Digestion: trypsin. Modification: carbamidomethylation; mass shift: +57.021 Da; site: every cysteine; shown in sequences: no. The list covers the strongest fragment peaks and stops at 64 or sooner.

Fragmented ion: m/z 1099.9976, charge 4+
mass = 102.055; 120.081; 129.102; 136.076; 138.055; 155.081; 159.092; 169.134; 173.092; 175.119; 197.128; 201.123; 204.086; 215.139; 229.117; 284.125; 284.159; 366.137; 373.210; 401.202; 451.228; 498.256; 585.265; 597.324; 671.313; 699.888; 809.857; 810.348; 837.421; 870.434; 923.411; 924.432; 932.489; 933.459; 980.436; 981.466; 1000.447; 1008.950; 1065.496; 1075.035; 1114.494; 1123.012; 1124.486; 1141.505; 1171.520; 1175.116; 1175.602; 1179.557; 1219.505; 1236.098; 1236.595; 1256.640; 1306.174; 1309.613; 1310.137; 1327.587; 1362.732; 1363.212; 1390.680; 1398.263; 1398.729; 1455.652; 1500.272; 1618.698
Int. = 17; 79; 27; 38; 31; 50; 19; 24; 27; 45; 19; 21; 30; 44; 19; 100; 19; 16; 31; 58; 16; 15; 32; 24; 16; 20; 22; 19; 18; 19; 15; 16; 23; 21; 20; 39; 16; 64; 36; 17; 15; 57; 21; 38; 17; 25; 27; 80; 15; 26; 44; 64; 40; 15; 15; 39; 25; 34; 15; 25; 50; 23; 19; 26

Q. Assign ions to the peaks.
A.
| m/z | ion |
|---|---|
| 175.119 | y(1) |
| 451.228 | y(3) |
| 837.421 | y(7) |
| 981.466 | y(9) |
| 1141.505 | y(10) |
| 1327.587 | y(11) |
| 1455.652 | y(12) |
| 1618.698 | y(13) |
| 809.857 | y(13)^2 |
| 923.411 | y(15)^2 |
| 980.436 | y(16)^2 |
| 1008.950 | y(17)^2 |
| 1065.496 | y(18)^2 |
| 1123.012 | y(19)^2 |
| 1179.557 | y(20)^2 |
| 1236.098 | y(21)^2 |
| 1309.613 | y(22)^2 |
| 173.092 | b(2) |
| 401.202 | b(4) |
| 498.256 | b(5) |
| 597.324 | b(6) |
| 870.434 | b(8) |
| 1124.486 | y(10)-17 |
| 1000.447 | y(17)-17^2 |
| 1114.494 | y(19)-17^2 |
| 155.081 | b(2)-18 |
| 284.125 | b(3)-18 |
| 373.210 | a(4) |
| 169.134 | int(VP-28) |
| 197.128 | int(VP) |
| 201.123 | int(EV-28) |
| 229.117 | int(EV) |
| 284.159 | int(PVS) |
| 585.265 | int(PVSWD) |
| 102.055 | Imm-E |
| 120.081 | Imm-F |
| 136.076 | Imm-Y |
| 159.092 | Imm-W |
| 1236.595 | y(21)^2 isotope |

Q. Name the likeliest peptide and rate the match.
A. ATEVPVSWDSFNNGDCFILDLGNNIYQWCGSGSNKFER
Chance of being right: 0.99

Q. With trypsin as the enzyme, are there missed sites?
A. Yes, 1: after K35.